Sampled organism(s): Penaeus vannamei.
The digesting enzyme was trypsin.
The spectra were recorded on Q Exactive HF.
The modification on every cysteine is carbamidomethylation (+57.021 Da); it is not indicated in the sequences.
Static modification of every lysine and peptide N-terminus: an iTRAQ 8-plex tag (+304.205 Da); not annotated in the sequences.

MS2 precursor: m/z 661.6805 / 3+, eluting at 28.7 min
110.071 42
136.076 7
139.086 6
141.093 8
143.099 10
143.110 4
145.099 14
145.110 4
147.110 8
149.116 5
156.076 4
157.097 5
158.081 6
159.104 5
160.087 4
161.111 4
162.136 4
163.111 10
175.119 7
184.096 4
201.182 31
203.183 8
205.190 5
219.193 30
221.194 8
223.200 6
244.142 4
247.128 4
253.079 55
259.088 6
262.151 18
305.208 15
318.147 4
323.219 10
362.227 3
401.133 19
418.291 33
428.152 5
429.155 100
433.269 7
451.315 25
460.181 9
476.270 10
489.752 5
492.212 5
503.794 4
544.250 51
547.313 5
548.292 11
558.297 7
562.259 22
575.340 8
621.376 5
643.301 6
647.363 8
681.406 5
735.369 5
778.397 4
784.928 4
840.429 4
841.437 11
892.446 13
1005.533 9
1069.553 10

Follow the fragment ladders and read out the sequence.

Precursor record: m/z 661.6805 | charge 3+ | neutral mass 1982.020 Da.

With water plus a proton (19.018) as the starting point, the y ladder from the C-terminus reads:
y1 451.315: +432.297 = K(+304.21)
y3 681.406: +230.091 = a gap, perhaps E + T, or M + V
y4 841.437: +160.031 = C(+57.02)
The whole peptide (MH+) lies 1141.59 above the last y ion, matching an open gap

The b series is read from the N-terminus and starts from a proton (1.007):
b1 433.269: +432.262 = Q with the terminal +304.21
b2 548.292: +115.023 = D
b3 647.363: +99.071 = V
b4 778.397: +131.034 = M
b5 892.446: +114.049 = N
b6 1005.533: +113.087 = L/I

From b 1005.533, y 841.437 and the neutral mass: 137.06 = H

So far the sequence reads QDVMNLHC[230.091]K, with masses in place of the unread parts. L = Leu or Ile.

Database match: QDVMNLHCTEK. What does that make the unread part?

- TE: calculated 230.090, observed 230.091
The whole peptide comes to 1982.017 Da, against 1982.020 measured.

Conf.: 99%
Peak assignments: 110.071: H immonium; 451.315: y1; 892.446: b5; 841.437: y4; 548.292: b2; 1005.533: b6; 647.363: b3; 433.269: b1; 643.301: b8-NH3^2; 681.406: y3; 489.752: y5^2; 778.397: b4